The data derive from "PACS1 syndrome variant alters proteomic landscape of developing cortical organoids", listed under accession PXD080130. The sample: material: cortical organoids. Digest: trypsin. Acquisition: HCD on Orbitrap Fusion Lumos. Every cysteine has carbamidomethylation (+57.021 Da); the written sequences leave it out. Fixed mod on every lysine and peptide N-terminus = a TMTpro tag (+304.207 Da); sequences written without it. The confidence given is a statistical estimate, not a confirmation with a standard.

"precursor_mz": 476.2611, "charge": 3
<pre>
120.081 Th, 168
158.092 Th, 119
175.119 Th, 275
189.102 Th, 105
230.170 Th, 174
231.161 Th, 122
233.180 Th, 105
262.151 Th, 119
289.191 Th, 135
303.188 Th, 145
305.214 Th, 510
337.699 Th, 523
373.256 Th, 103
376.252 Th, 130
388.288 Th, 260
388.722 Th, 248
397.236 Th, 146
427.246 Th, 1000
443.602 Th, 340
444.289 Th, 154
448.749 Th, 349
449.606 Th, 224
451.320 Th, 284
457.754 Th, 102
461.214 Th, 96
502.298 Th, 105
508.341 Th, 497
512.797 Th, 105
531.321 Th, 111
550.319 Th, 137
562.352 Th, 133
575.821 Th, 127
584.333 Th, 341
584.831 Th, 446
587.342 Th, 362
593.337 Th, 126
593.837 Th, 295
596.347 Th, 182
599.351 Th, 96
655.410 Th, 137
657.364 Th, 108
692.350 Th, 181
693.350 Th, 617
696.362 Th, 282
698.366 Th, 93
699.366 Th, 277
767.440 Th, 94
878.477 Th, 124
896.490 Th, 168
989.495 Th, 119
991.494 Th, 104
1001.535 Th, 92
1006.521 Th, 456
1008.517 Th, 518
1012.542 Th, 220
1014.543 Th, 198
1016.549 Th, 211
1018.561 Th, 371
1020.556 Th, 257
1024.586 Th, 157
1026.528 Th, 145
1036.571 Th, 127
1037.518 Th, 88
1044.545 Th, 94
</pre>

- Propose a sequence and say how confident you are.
  RSGS(ph)FGK
Estimated confidence: 0.99

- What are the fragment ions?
  immonium F: 120.081
b1^2+: 231.161
b3^2+: 303.188
whole tag: 305.214
b4-98^2+: 337.699
parent-98^3+: 443.602
y1: 451.320
y2: 508.341
b2-17: 531.321
y3: 655.410
b6-98: 878.477

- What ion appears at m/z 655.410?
  Ion: y3. m/z: 655.410. Corresponds to the last 3 residues (FGK), charge 1+.